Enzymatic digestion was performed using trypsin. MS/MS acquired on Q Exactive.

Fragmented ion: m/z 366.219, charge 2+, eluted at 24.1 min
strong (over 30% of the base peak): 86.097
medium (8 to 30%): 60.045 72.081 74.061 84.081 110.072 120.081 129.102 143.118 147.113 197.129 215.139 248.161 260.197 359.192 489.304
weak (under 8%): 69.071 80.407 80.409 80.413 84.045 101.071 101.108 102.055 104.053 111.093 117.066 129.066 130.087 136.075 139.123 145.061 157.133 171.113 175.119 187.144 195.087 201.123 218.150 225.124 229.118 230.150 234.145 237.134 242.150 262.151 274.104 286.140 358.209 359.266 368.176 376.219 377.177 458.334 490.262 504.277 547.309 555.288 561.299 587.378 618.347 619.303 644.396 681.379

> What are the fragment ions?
{"y1 +K": 147.113, "y2 +L": 260.197, "y3 +V": 359.266, "y4 +V": 458.334, "y5 +E": 587.378, "y6 +G": 644.396, "b2 +SG": 145.061, "b3 +E": 274.104, "y1-H2O": 129.102, "y1-NH3": 130.087, "a1": 60.045, "a2": 117.066, "internal EV-CO": 201.123, "internal EV": 229.118, "internal GEV": 286.140, "imm V": 72.081, "imm E-H2O": 84.045, "imm K-NH3": 84.081, "imm L/I": 86.097, "imm K": 101.108, "imm E": 102.055}

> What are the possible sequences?
SGEVVLK - 99%

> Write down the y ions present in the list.
y1, y2, y3, y4, y5 and y6.

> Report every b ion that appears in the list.
b2 and b3.

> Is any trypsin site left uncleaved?
None were missed.

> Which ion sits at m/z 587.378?
The m/z 587.378 peak is y5, meaning the last 5 residues (EVVLK), charge 1+.